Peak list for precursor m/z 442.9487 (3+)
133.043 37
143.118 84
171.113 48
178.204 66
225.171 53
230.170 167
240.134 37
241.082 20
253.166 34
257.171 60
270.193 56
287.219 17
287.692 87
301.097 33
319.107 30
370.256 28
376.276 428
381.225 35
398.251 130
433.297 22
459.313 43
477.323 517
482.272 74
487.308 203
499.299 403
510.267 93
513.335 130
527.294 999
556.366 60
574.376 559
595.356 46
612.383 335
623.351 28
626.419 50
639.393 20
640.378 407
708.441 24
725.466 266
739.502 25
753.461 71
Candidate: RLQELLPTK[+229.1629]
Match confidence: high
Modified residues: a TMT 6/10/11-plex tag on K9
Calculated mass: 1325.8234 Da
Precursor mass error: +0.7 ppm
Explained intensity: 81%
From protein: Vitamin K-dependent gamma-carboxylase (Ggcx, Q9QYC7)
Organism: Mus musculus
Neutral mass: 1325.824 Da
Order not shown by the fragments: R1-L2
Fragment assignments: 527.29 [b4], 574.38 [y3], 477.32 [y2], 376.28 [y1], 640.38 [b5], 499.30 [a4], 612.38 [a5], 725.47 [a6], 230.17 [cleaved tag], 398.25 [b3], 510.27 [b4-NH3], 287.69 [y3++], 753.46 [b6], 556.37 [y3-H2O], 270.19 [b2], 459.31 [y2-H2O], 381.23 [b3-NH3], 253.17 [b2-NH3], 370.26 [a3], 623.35 [b5-NH3]

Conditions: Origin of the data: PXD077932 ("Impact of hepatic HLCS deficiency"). The sample analysed here came from Mus musculus. Recorded for this sample: run type: fraction series; material: liver; genotype: Hlcs floxed; time: 24 h fasted; tmt mix: eGFP-injected control and iCre-injected Hlcs liver knockout; fraction: 4. Digestion protease: trypsin. Note that the data were acquired on Orbitrap Fusion Lumos with HCD fragmentation.